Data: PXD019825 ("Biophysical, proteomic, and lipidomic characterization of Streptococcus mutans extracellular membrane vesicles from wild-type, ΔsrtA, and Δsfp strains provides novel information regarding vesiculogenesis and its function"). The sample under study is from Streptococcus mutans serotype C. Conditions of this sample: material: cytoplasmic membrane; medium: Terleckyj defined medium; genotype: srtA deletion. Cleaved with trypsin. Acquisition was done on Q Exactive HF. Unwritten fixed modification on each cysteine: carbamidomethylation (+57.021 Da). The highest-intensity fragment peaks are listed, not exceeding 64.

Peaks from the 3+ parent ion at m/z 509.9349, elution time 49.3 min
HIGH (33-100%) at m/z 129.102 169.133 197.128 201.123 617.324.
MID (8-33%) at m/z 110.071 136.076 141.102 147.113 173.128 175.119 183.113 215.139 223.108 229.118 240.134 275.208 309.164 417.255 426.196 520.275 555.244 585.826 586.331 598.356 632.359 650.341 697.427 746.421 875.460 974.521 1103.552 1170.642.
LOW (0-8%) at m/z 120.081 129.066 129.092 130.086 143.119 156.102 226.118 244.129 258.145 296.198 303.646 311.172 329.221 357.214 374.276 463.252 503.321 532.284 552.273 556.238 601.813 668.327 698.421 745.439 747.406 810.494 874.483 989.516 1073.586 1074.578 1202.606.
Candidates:
  DLPVNDEIEEVKK - 99%
Mods: none
Molecular formula: C66H110N16O25
Monoisotopic mass: 1526.7828 Da
Precursor error: +0.0 ppm
Cleavages seen: 11 of 12
Measured neutral mass: 1526.783 Da
Termini: one end was not made by the enzyme
Order not fixed by the main ion series: D1-L2
Marked peaks: 129.102 [y1-H2O], 130.086 [y1-NH3], 147.113 [y1], 201.123 [a2], 229.118 [b2], 275.208 [y2], 311.172 [internal PVN], 357.214 [internal EVK], 374.276 [y3], 426.196 [internal PVND], 503.321 [y4], 552.273 [y9 2+], 601.813 [y10 2+], 632.359 [y5], 650.341 [y11 2+], 668.327 [internal PVNDEI], 745.439 [y6], 874.483 [y7], 989.516 [y8], 1103.552 [y9], 1202.606 [y10]